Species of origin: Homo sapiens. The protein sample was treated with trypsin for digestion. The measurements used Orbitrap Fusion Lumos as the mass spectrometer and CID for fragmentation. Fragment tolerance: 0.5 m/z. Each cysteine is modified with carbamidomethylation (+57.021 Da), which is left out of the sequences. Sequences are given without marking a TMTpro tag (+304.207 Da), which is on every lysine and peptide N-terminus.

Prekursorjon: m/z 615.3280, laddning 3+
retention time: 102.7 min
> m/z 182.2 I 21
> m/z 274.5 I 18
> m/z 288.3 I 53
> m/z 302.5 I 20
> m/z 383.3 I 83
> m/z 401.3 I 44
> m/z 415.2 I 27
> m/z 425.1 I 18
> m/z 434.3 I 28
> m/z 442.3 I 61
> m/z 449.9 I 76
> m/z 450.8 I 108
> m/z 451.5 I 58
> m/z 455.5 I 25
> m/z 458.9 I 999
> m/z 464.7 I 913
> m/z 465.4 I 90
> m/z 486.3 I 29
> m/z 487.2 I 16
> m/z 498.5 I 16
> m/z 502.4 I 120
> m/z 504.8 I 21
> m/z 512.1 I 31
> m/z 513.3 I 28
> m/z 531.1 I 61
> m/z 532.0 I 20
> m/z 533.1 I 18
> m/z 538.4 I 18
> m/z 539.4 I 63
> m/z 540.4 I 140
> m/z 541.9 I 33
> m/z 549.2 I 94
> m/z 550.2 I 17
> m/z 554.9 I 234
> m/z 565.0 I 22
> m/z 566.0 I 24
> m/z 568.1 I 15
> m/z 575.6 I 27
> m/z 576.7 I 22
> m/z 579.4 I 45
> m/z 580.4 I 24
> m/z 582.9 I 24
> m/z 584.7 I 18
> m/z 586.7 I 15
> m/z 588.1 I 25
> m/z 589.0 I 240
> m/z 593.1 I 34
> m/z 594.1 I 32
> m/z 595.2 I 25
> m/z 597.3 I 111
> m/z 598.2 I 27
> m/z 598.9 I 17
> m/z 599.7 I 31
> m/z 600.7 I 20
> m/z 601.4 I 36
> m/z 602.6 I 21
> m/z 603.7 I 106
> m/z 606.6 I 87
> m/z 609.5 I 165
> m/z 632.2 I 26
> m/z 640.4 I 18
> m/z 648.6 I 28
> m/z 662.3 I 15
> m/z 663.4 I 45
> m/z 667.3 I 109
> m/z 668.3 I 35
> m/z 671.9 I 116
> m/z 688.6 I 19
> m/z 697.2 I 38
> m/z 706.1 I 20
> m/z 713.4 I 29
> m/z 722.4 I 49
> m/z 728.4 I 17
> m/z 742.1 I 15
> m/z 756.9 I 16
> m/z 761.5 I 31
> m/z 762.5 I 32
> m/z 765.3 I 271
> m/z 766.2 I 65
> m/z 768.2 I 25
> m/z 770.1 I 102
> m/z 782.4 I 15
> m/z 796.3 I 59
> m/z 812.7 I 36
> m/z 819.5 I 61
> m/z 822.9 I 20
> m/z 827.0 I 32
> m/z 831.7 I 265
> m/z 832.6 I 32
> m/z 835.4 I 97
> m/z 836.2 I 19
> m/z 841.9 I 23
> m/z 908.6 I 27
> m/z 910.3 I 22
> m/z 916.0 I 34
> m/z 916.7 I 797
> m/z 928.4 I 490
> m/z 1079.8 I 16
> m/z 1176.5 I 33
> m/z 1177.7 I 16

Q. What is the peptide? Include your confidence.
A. ECGNYPGFLTILR
Match probability: 0.99

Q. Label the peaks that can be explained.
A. 288.3 [y2], 383.3 [y3-H2O or b4 2+], 401.3 [y3], 434.3 [b1], 458.9 [y8 2+], 464.7 [b5 2+], 502.4 [y4], 540.4 [y9 2+], 597.3 [y10 2+], 609.5 [prec-H2O 3+], 671.9 [b9 2+], 722.4 [b10 2+], 762.5 [y6], 765.3 [b4], 766.2 [b4 iso1], 770.1 [b11-H2O 2+], 819.5 [y7], 835.4 [b12 2+], 916.7 [y8], 928.4 [b5]

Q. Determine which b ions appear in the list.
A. b1, b4, b5, b9, b10 and b12.

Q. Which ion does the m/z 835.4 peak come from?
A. m/z 835.4 corresponds to b12 2+, i.e. the first 12 residues (ECGNYPGFLTIL), charge 2+.